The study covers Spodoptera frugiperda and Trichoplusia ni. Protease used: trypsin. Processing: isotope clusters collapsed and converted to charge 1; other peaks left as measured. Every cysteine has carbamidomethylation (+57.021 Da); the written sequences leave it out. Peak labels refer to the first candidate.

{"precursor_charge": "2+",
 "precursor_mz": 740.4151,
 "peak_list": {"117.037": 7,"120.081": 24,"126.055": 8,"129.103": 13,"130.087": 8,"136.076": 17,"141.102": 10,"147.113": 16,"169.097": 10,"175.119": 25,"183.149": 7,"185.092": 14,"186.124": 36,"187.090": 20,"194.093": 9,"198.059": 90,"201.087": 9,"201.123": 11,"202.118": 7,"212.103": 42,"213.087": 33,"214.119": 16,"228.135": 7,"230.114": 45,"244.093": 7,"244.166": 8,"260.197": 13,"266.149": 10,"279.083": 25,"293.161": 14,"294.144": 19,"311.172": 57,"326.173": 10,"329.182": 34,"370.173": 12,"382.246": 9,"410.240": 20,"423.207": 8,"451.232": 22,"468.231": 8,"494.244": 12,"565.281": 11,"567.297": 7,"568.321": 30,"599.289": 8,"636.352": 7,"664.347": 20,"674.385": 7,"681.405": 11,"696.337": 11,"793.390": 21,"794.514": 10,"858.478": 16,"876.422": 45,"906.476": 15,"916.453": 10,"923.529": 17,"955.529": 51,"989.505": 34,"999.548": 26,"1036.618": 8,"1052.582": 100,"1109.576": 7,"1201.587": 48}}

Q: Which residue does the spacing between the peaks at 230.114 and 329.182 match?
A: The gap is 99.068, which matches valine (V), residue mass 99.068.

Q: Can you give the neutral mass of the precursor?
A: A neutral mass of 1478.816 Da follows from (m/z − 1.00728) × 2.

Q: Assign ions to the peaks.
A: y1 +K 147.11, y2 +I 260.20, y8 858.48, y9 +P 955.53, y10 +P 1052.58, b2 +QT 230.11, b3 +V 329.18, y1-H2O 129.10, y1-NH3 130.09, b2-H2O 212.10, b2-NH3 213.09, b3-H2O 311.17, b4-H2O 410.24, a2 202.12, internal PPPM 423.21, internal PPMAA 468.23, internal PPPMA 494.24, internal PPPMAA 565.28, internal PPMAAV 567.30, internal PMAAVE 599.29

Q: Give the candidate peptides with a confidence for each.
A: {"QTVVPPPMAAVEIK": "99%"}

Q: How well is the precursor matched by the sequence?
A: The deviation from the calculated m/z of 740.4156 is -0.7 ppm.